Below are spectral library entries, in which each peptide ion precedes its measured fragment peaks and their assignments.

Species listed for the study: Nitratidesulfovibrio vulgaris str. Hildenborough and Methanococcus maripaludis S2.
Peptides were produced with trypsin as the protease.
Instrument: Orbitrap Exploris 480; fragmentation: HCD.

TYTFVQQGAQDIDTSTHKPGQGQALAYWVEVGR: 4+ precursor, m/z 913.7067
(101.071) 137 (immonium Q)
(136.076) 114 (immonium Y)
(221.129) 208 (int(TF-CO))
(237.124) 999 (a2)
(249.125) 269 (int(TF))
(257.126) 136 (int(QQ))
(265.119) 437 (b2)
(348.156) 242 (b3-H2O)
(366.168) 278 (b3)
(460.254) 143 (y4)
(495.227) 259 (b4-H2O)
(513.238) 107 (b4)
(559.323) 240 (y5)
(594.299) 122 (b5-H2O)
(612.310) 99 (b5)
(745.403) 302 (y6)
(815.923) 183 (y15++)
(879.964) 102
(880.463) 138
(908.466) 308 (y7)
(928.802) 177 (y26+++)
(965.814) 230
(971.486) 109 (y27+++)
(979.503) 303 (y8)
(1008.173) 145
(1008.502) 568
(1014.176) 128 (y28+++)
(1014.506) 278 (y28+++ isotope)
(1047.199) 155 (y29+++)
(1092.593) 130 (y9)
(1093.075) 137 (y20++)
(1093.574) 286 (y20++ isotope)
(1094.060) 122
(1130.235) 260
(1150.580) 211 (y21++)
(1207.124) 98 (y22++)
(1264.635) 114 (y23++)
(1329.167) 114
(1392.699) 175 (y26++)
(1630.844) 109 (y15)
P(correct): 99%

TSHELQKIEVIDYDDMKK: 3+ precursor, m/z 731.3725
(110.072) 229 (immonium H)
(129.103) 877 (y1-H2O)
(147.113) 254 (y1)
(243.135) 134 (int(EL))
(275.209) 152 (y2)
(308.136) 144 (b3-H2O)
(326.148) 228 (b3)
(406.249) 289 (y3)
(439.743) 128
(455.186) 334 (b4)
(455.262) 134
(460.255) 142 (b8-H2O++)
(469.261) 334 (b8++)
(489.276) 113
(509.156) 120 (int(DYDD))
(519.784) 114
(521.277) 215 (y4)
(533.782) 484 (b9++)
(568.274) 270 (b5)
(569.321) 231
(583.314) 418 (b10++)
(636.306) 145 (y5)
(668.678) 437 (y16+++)
(696.334) 518 (b6)
(697.355) 281
(697.699) 118
(725.368) 149 (precursor-H2O+++)
(799.368) 458 (y6)
(824.425) 238 (b7)
(869.467) 114 (y14++)
(893.939) 118 (b15++)
(914.395) 999 (y7)
(933.982) 182 (y15++)
(1002.518) 140 (y16++)
(1027.481) 797 (y8)
(1066.561) 160 (b9)
(1126.548) 429 (y9)
(1165.634) 127 (b10)
(1255.592) 478 (y10)
(1368.675) 119 (y11)
P(correct): 99%